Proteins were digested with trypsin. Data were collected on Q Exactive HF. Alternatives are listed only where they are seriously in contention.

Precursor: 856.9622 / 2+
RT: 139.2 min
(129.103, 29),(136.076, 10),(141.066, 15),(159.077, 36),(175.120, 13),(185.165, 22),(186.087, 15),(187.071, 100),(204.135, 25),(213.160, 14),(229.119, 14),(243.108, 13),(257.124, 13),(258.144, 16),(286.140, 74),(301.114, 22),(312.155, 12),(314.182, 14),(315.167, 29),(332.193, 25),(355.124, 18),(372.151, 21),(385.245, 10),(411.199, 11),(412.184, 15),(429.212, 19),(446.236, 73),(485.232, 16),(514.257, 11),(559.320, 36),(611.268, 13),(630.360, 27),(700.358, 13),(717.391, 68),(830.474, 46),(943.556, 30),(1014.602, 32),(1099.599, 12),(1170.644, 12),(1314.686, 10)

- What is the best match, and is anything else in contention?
  GEVIDNAALLSALNQGK (firm, 99%)

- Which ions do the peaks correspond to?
  y2 204.135 | y3 332.193 | y4 446.236 | y5 559.320 | y6 630.360 | y7 717.391 | y8 830.474 | y9 943.556 | y10 1014.602 | b2 187.071 | b3 286.140 | y1-H2O 129.103 | y3-H2O 314.182 | y3-NH3 315.167 | y4-NH3 429.212 | y7-NH3 700.358 | b6-NH3 611.268 | a2 159.077 | a3 258.144 | int(VI-CO) 185.165 | int(NA) 186.087 | int(VI) 213.160 | int(EV) 229.119 | int(NQ) 243.108 | int(NAA) 257.124 | int(DNA) 301.114 | int(DNAA) 372.151 | int(ALLS) 385.245

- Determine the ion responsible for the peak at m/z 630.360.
  Peak at m/z 630.360, assigned y6: the last 6 residues (ALNQGK), charge 1+.

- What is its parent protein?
  Erythronate-4-phosphate dehydrogenase (pdxB, B4EZF9, Proteus mirabilis), residues 209 to 225.